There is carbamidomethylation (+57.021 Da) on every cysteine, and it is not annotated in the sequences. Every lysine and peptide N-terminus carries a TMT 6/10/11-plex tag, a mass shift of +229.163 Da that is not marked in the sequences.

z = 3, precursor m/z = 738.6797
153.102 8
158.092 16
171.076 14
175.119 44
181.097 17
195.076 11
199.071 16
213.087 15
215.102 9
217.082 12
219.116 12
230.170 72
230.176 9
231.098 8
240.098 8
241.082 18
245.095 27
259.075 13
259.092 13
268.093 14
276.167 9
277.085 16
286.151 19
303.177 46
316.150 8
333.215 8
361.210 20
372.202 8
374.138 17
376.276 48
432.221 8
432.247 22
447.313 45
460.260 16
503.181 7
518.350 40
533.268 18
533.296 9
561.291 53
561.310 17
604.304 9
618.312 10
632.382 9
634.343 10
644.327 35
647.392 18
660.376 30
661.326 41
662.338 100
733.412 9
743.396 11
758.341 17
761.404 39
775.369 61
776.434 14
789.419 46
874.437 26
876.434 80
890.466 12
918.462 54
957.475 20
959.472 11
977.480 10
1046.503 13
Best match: MAETVDTSEM[+15.9949]VNGATEQR
Chance of being right: 0.99
Modifications: oxidation on M10
Error: +1.3 ppm
Matched intensity: 63%
Backbone bonds with an ion: 15 of 17
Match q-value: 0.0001
Measured neutral mass: 2213.017 Da
Peaks accounted for:
- y1, 175.119
- y2, 303.177
- y3, 432.221
- y4, 533.268
- y5, 604.304
- y6, 661.326
- y7, 775.369
- y8, 874.437
- b1, 361.210
- b2, 432.247
- b3, 561.291
- b4, 662.338
- b5, 761.404
- b6, 876.434
- b7, 977.480
- y1-NH3, 158.092
- y2-NH3, 286.151
- y7-NH3, 758.341
- y9-CH4SO, 957.475
- b4-H2O, 644.327
- b5-H2O, 743.396
- b7-H2O, 959.472
- b8-H2O, 1046.503
- a1, 333.215
- a3, 533.296
- a4, 634.343
- a5, 733.412
- internal-DT-H2O, 199.071
- internal-ET-H2O, 213.087
- internal-VD, 215.102
- internal-DT, 217.082
- internal-ET, 231.098
- internal-EM[+15.9949]-H2O, 259.075
- internal-EM[+15.9949], 277.085
- internal-TVD, 316.150
- intact tag, 230.170

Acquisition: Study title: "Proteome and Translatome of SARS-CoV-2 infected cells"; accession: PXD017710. The sample was prepared from Homo sapiens. Experimental condition: run type: fraction series; material: cells; fraction: 1. Enzyme used for proteolysis: trypsin. The instrument in this experiment was Q Exactive HF; ions were fragmented by HCD.